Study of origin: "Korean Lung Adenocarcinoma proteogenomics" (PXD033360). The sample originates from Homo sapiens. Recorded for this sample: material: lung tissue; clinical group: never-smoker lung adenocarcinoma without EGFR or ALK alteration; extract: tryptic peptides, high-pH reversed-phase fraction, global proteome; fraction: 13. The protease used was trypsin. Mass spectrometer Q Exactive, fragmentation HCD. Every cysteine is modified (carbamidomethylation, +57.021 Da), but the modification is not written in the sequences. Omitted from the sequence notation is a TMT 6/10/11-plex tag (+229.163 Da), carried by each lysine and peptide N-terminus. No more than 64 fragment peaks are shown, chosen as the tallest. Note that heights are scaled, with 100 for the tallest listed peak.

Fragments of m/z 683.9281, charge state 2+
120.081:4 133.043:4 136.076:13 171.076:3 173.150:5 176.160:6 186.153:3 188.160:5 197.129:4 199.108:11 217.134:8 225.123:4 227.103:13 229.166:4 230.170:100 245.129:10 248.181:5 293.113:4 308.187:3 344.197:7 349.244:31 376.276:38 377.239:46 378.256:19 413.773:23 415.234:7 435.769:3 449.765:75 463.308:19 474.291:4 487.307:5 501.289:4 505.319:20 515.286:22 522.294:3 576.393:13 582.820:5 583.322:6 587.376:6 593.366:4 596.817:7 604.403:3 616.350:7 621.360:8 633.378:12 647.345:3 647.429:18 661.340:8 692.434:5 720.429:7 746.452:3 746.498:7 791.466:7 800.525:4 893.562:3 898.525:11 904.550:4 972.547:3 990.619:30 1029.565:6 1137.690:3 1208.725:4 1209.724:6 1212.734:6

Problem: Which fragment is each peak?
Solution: F immonium 120.08, intact tag 230.17, int PFV 344.20, a1 349.24, y1 376.28, b1 377.24, int PFVA 415.23, y2 463.31, b2 474.29, y3 576.39, a3 593.37, b3 621.36, y4 647.43, a4 692.43, b4 720.43, y5 746.50, b5 791.47, y6 893.56, b6 904.55, y7 990.62

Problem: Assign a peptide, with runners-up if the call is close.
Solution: FPFVALSK
Match confidence: 99%
Other candidates: none

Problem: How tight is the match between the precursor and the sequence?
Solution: Theoretical m/z = 683.9286, thus error = -0.7 ppm.

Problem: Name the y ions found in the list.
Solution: y1, y2, y3, y4, y5, y6 and y7.